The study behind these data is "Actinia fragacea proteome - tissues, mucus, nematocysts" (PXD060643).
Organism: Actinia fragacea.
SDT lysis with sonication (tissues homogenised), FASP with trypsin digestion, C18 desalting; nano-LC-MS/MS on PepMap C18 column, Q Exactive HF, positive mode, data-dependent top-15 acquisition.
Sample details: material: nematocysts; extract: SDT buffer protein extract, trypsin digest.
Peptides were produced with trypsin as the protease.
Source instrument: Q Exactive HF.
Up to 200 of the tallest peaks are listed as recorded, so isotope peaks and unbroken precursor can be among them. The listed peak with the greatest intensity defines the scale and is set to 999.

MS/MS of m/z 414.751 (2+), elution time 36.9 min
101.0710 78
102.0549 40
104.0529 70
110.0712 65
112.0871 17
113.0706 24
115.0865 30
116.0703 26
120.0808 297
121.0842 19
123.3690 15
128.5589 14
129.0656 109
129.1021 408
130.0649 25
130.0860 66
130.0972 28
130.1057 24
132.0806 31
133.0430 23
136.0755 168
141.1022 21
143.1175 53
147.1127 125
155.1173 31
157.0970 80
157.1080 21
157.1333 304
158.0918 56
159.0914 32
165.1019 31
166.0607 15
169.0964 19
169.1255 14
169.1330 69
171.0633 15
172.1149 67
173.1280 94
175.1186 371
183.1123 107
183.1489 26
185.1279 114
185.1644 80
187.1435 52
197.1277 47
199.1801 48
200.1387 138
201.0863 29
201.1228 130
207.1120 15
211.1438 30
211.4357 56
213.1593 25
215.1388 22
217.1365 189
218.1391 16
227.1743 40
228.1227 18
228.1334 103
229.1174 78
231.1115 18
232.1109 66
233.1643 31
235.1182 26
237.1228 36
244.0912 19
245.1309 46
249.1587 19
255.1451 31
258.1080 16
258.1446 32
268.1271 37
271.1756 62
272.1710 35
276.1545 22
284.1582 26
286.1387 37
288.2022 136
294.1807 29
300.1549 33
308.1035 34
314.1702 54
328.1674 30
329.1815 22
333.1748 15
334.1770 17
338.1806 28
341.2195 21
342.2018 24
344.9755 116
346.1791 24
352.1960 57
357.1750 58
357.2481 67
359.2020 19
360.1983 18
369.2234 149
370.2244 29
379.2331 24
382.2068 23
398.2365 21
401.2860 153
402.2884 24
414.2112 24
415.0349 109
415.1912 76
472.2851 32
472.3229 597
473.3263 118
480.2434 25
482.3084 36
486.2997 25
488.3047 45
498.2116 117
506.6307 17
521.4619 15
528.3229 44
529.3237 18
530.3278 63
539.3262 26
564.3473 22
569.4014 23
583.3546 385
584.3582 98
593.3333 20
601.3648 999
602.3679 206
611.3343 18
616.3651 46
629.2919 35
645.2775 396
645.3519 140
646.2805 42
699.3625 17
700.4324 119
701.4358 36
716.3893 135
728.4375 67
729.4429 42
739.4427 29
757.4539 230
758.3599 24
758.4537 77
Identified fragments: a2 at 101.0710, Imm-E at 102.0549, Imm-R-NH3 at 112.0871, b2 at 129.0656, y1-H2O at 157.1080, y1-NH3 at 158.0918, y1 at 175.1186, a3 at 200.1387, b3 at 228.1334, internal GVE-H2O at 268.1271, y2-NH3 at 271.1756, internal GVE at 286.1387, y2 at 288.2022, internal VEA at 300.1549, internal EAL at 314.1702, a4 at 329.1815, b4 at 357.1750, y7 2+ at 379.2331, y3 at 401.2860, y3 isotope at 402.2884, y4 at 472.3229, y4 isotope at 473.3263, y5-H2O at 583.3546, y5-H2O isotope at 584.3582, y5 at 601.3648, y5 isotope at 602.3679, y6 at 700.4324, y6 isotope at 701.4358, y7-H2O at 739.4427, y7 at 757.4539, y7 isotope at 758.4537
Proposed sequence: AGVEALIR
Match probability: 99%
Formula: C36H65N11O11
Monoisotopic mass: 827.4865 Da
Bond coverage: 7 of 7
Measured neutral mass: 827.487 Da
Residues whose order the peaks leave open: none